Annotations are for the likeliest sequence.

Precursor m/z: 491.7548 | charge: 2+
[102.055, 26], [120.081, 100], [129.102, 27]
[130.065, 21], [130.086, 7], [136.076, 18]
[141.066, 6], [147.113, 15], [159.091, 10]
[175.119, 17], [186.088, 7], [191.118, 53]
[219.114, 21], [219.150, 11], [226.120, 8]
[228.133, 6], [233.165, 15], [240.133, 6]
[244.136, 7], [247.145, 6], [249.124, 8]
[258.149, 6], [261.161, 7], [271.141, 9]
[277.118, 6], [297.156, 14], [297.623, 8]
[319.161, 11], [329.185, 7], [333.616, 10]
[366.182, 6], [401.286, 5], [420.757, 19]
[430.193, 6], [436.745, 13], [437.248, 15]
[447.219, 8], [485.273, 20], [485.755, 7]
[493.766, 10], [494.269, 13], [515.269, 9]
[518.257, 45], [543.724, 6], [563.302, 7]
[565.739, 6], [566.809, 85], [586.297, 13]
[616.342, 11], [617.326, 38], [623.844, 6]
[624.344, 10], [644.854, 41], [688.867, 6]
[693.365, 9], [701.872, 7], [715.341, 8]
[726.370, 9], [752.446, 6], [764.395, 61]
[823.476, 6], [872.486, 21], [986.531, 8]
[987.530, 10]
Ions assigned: {"y1": 147.113, "y3": 319.161, "y4": 447.219, "y5": 518.257, "y6": 617.326, "y7": 764.395, "b2": 219.114, "b3": 366.182, "y1-18": 129.102, "y1-17": 130.086, "y4-17": 430.193, "a2": 191.118, "immonium F": 120.081}
Rank 1: AFFVAQGDK
Certainty: high, 99%
Share of listed intensity explained: 39%
Backbone bonds with an ion: 6 of 8
Residues the ladder does not order: A1-F2, G7-D8

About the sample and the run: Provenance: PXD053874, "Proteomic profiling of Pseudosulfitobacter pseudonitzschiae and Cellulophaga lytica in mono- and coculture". Species listed for the study: Cellulophaga lytica and Pseudosulfitobacter pseudonitzschiae. The sample: material: cells from agar colonies; medium: RMAR agar (1.2% agar). The digest was prepared with trypsin. Fragmentation was carried out by HCD, with Orbitrap Exploris 480 as the instrument.